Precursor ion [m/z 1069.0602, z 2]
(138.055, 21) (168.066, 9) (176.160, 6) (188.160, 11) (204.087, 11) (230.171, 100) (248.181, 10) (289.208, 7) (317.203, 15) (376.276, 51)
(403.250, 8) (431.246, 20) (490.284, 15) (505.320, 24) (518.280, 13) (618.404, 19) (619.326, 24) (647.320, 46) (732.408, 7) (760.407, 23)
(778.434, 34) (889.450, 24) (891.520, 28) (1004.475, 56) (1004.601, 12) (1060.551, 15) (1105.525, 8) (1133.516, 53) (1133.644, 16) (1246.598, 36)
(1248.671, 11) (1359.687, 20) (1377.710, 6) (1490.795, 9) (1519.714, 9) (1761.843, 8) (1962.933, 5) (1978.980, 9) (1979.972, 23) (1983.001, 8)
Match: [+229.1629]-SNSELEDEILC[+57.0215]LEK[+229.1629], probability 99%
Formula: C85[13C]8H155N19[15N]2O33S | Theoretical neutral mass: 2136.1026 Da | Intensity explained: 86% | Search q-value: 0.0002 | Measured neutral mass: 2136.106 Da
Assigned peaks: 376.276 = y1 | 505.320 = y2 | 618.404 = y3 | 778.434 = y4 | 891.520 = y5 | 1004.601 = y6 | 1133.644 = y7 | 1248.671 = y8 | 1377.710 = y9 | 1490.795 = y10 | 317.203 = b1 | 431.246 = b2 | 518.280 = b3 | 647.320 = b4 | 760.407 = b5 | 889.450 = b6 | 1004.475 = b7 | 1133.516 = b8 | 1246.598 = b9 | 1359.687 = b10 | 1519.714 = b11 | 1761.843 = b13 | 289.208 = a1 | 403.250 = a2 | 490.284 = a3 | 619.326 = a4 | 732.408 = a5 | 1105.525 = a8 | 1060.551 = precursor-NH3^2 | 230.171 = whole tag

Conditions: This sample is of Homo sapiens origin. Recorded for this sample: material: lung tissue; clinical group: never-smoker lung adenocarcinoma without EGFR or ALK alteration; extract: tryptic peptides, high-pH reversed-phase fraction, global proteome; fraction: 16. The digest was prepared with trypsin. Instrument: Q Exactive; fragmentation: HCD.